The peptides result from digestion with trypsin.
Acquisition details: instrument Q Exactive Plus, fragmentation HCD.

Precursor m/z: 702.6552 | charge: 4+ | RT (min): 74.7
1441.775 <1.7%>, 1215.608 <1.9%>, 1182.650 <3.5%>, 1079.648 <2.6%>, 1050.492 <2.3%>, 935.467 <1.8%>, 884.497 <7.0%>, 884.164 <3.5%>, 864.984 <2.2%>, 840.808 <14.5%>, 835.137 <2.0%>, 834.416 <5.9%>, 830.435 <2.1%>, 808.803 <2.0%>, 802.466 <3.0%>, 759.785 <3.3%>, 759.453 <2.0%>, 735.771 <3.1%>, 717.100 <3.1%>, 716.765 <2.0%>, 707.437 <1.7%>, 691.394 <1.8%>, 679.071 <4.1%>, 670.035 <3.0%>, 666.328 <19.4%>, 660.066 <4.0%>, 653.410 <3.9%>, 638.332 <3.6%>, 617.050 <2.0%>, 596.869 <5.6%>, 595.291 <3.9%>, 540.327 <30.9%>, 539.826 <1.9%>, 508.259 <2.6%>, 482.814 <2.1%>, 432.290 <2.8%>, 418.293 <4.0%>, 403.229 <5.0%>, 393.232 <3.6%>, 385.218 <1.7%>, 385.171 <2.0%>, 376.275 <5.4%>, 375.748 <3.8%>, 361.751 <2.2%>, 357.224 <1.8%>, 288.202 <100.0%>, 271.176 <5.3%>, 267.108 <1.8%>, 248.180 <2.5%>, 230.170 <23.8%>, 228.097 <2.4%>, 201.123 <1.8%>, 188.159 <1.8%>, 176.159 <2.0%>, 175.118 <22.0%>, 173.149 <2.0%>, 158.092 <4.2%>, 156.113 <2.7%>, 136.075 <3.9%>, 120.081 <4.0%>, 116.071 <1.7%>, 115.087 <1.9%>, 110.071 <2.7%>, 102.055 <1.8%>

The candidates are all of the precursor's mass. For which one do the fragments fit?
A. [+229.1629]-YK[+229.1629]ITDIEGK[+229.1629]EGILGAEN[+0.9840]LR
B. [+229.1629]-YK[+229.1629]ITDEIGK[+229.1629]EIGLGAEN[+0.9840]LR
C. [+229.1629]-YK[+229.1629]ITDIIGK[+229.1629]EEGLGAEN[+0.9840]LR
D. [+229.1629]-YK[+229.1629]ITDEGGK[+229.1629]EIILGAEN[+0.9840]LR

Answer C: [+229.1629]-YK[+229.1629]ITDIIGK[+229.1629]EEGLGAEN[+0.9840]LR.

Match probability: 0.99
Assigned peaks: {"y1": 175.118, "y2": 288.202, "y3": 403.229, "y8": 830.435, "y14++": 864.984, "b1": 393.232, "b2++": 375.748, "b3++": 432.290, "b4++": 482.814, "b5": 1079.648, "b5++": 540.327, "b6++": 596.869, "b7++": 653.410, "b10+++": 617.050, "b11+++": 660.066, "b12+++": 679.071, "b13+++": 716.765, "b14+++": 735.771, "b15+++": 759.453, "b16+++": 802.466, "b17+++": 840.808, "y1-NH3": 158.092, "y2-NH3": 271.176, "y3-H2O": 385.218, "E immonium": 102.055, "Y immonium": 136.075, "cleaved tag": 230.170, "b13+++ isotope": 717.100, "b15+++ isotope": 759.785}